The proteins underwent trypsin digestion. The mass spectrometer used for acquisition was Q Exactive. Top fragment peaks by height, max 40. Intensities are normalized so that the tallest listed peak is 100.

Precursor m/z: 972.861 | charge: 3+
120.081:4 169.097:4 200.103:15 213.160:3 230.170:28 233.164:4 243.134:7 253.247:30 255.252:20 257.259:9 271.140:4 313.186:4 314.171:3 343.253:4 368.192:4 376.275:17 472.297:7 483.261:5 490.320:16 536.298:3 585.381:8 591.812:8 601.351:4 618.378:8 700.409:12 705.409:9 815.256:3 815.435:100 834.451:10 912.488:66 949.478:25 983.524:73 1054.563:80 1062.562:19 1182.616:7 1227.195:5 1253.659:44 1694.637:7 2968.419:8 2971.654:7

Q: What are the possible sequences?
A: [TMT6plex]-IEIDDPAAQAIEFLVIDESQNK[TMT6plex] 0.99

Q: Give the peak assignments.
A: 815.44 -> b5, 1054.56 -> b8, 983.52 -> b7, 912.49 -> b6, 1253.66 -> b10, 230.17 -> intact tag, 949.48 -> y6, 1062.56 -> y7, 376.28 -> y1, 490.32 -> y2, 200.10 -> int. AQ, 700.41 -> b4, 834.45 -> y5, 705.41 -> y4, 618.38 -> y3, 585.38 -> b3, 472.30 -> b2, 1182.62 -> b9, 243.13 -> int. EI, 271.14 -> int. AAQ, 313.19 -> int. QAI, 343.25 -> b1, 368.19 -> int. PAAQ, 601.35 -> y3-NH3, 169.10 -> int. PA, 120.08 -> imm F, 213.16 -> int. LV, 314.17 -> int. AIE